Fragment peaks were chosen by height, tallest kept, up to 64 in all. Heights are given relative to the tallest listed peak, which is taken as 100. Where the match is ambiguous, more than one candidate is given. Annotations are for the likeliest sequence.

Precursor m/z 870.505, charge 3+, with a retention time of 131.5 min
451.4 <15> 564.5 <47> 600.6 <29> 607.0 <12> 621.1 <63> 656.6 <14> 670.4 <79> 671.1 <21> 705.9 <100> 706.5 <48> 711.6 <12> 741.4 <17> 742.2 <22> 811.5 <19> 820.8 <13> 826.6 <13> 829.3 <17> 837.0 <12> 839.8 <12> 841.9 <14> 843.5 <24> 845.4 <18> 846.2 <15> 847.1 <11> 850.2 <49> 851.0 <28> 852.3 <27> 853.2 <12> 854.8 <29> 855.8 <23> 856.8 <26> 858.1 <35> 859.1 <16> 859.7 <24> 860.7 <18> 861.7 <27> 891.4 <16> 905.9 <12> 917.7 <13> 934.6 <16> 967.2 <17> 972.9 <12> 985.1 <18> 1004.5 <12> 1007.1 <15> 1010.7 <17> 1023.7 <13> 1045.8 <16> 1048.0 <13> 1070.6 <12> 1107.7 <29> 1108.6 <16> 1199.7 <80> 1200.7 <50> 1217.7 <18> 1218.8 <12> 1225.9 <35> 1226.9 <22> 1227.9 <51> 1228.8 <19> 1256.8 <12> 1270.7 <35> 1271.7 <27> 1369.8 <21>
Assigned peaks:
mz,ion
859.7,y7
1045.8,y9
1199.7,y11
600.6,y11^2+
1270.7,y12
1369.8,y13
742.2,y14^2+
564.5,b4^2+
621.1,b5^2+
670.4,b6^2+
705.9,b7^2+
826.6,b10^2+
1200.7,y11 isotope
1271.7,y12 isotope
Potential peptides:
1) (+304.21)-K(+304.21)FNEIVAPGSVQC(+57.02)LAVLR - high, 90%
PTMs: a TMTpro tag on the N-terminus, a TMTpro tag on K1 and carbamidomethylation on C13; Elemental formula: C105[13C]14H199N27[15N]4O31S; Intensity explained: 38%; Protein: Serine/threonine-protein kinase MRCK beta (CDC42BPB, Q9Y5S2); Position in protein: 1366-1383; Taxon: Homo sapiens; Measured neutral mass: 2608.493 Da; Order not fixed by the main ion series: K1-E4, P8-G9, Q12-R18

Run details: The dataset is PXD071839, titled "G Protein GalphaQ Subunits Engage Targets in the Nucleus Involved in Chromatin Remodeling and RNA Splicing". Source organism: Homo sapiens. The sample: strain: HEK293A; material: cells; extract: streptavidin pulldown of biotinylated proteins; multiplexed conditions: Galphaq(Q209L)-TurboID, Galphaq(wild type)-TurboID, TurboID-CaaX control. Enzymatic digestion was performed using trypsin. Instrument: Orbitrap Fusion; fragmentation: CID. Fragments were measured at unit resolution, so match them within 0.5 m/z.